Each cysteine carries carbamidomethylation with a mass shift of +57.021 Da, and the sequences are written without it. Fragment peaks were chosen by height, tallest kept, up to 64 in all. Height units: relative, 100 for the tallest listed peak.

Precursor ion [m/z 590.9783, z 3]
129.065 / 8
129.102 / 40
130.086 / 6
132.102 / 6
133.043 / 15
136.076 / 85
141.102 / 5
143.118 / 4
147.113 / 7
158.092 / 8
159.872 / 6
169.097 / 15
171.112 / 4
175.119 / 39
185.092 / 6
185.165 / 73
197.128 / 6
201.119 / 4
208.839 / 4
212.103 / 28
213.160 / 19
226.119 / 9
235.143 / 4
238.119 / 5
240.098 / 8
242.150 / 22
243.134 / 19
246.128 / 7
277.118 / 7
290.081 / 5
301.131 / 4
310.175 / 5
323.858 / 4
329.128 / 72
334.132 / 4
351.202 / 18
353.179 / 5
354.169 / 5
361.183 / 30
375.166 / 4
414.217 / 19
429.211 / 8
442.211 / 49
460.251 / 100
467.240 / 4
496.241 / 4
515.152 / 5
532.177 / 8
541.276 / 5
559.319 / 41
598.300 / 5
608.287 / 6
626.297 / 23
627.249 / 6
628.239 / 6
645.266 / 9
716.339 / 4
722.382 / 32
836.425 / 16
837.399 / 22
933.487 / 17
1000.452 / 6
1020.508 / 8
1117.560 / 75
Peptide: VIPACLPSPNYVVADR 99%
Theoretical neutral mass: 1769.9134 Da
Mass error: -0.2 ppm
Measured neutral mass: 1769.913 Da
Residues the ladder does not order: V1-I2, P3-C5, A14-D15
Ion assignments: 175.119 (y1) | 361.183 (y3) | 460.251 (y4) | 559.319 (y5) | 722.382 (y6) | 836.425 (y7) | 467.240 (y8++) | 1020.508 (y9) | 1117.560 (y10) | 213.160 (b2) | 541.276 (b5) | 158.092 (y1-NH3) | 353.179 (y6-NH3++) | 185.165 (a2) | 141.102 (int(PA-CO)) | 143.118 (int(VA-CO)) | 169.097 (int(PA)) | 171.112 (int(VA)) | 185.092 (int(PS)) | 212.103 (int(PN)) | 329.128 (int(PAC)) | 375.166 (int(PNY)) | 442.211 (int(IPAC)) | 626.297 (int(PACLPS)) | 133.043 (immonium C(cam)) | 136.076 (immonium Y)

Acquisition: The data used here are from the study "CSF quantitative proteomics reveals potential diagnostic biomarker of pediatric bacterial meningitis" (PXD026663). The sample was obtained from Homo sapiens. Conditions of this sample: material: cerebrospinal fluid. Protein cleavage by trypsin. Spectrometer: Q Exactive. Multiply charged fragments may be listed at their singly charged m/z, since the data were charge-deconvoluted.